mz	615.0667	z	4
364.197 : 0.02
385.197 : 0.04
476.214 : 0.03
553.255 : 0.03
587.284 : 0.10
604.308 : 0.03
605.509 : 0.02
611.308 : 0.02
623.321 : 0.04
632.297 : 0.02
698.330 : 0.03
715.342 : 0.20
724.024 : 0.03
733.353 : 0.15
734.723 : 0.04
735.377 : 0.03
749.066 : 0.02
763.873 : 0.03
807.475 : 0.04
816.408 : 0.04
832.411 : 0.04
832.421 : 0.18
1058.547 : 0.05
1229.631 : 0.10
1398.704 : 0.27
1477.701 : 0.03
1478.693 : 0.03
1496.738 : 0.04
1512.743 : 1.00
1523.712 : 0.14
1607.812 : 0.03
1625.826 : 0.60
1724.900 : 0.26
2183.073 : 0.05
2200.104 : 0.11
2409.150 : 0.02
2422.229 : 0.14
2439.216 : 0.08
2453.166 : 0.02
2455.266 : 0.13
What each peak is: 1398.704 (y10), 1512.743 (y11), 1625.826 (y12), 2200.104 (y17), 733.353 (b6), 832.421 (b7), 623.321 (b10²⁺), 1607.812 (y12-H2O), 2183.073 (y17-NH3), 587.284 (b5-H2O), 715.342 (b6-H2O), 476.214 (int(PSYQ))
Interpretation: EKPSYQVINWRPPEDQEK[hydroxyisobutyryl]K
Confidence in the match: 30%

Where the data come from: The sample material stems from Mus musculus. Recorded for this sample: material: kidney. The protein sample was treated with trypsin for digestion. For these measurements the instrument was timsTOF Pro. The software merged each recognised isotope cluster into one peak at charge 1.